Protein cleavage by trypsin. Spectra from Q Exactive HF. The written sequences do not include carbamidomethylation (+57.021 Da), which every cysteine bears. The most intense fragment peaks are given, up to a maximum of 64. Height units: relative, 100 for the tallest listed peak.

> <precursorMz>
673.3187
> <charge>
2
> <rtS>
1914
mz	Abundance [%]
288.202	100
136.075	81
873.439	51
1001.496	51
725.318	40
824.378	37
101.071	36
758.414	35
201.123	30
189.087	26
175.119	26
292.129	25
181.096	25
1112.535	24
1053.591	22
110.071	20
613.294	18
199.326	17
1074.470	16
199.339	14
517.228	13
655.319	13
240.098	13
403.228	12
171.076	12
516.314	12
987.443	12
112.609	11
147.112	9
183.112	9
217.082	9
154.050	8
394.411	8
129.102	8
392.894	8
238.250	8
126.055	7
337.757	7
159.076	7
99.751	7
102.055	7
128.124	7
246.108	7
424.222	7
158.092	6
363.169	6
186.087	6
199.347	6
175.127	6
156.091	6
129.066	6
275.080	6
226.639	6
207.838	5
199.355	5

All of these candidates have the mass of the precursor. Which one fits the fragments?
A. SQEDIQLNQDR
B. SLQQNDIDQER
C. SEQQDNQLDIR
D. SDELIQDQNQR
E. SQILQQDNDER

Candidate C. b and y ions matched: 2 for A, 2 for B, 8 for C, 1 for D and 1 for E.

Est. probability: 0.99
Fragment ions:
288.20: y2
873.44: y7
1001.50: y8
101.07: imm Q
758.41: y6
189.09: a2
175.12: y1
1112.54: y9-17
403.23: y3
516.31: y4
217.08: b2
102.06: imm E
158.09: y1-17